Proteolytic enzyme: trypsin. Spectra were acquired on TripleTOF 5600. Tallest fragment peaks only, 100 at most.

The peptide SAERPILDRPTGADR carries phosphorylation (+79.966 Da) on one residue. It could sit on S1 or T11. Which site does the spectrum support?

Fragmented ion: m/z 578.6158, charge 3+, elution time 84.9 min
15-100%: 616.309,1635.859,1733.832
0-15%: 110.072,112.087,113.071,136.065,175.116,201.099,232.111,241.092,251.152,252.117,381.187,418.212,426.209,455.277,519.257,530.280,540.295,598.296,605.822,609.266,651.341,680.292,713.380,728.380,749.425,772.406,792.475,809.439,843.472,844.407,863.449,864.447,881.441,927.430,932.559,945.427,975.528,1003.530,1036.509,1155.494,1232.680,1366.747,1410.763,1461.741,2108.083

Answer: S1 (S(ph)AERPILDRPTGADR). y11^2 at 605.822, y6 at 616.309 and y7 at 772.406: consistent with S1, not with T11.

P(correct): 0.99
Annotation: 112.087 imm. R-NH3, 175.116 y1, 418.212 y4, 426.209 b4-H3PO4, 519.257 y5, 598.296 y6-H2O, 605.822 y11^2, 616.309 y6, 749.425 b7-H3PO4, 772.406 y7, 864.447 b8-H3PO4, 1366.747 y12, 1461.741 b14-H3PO4, 1733.832 parent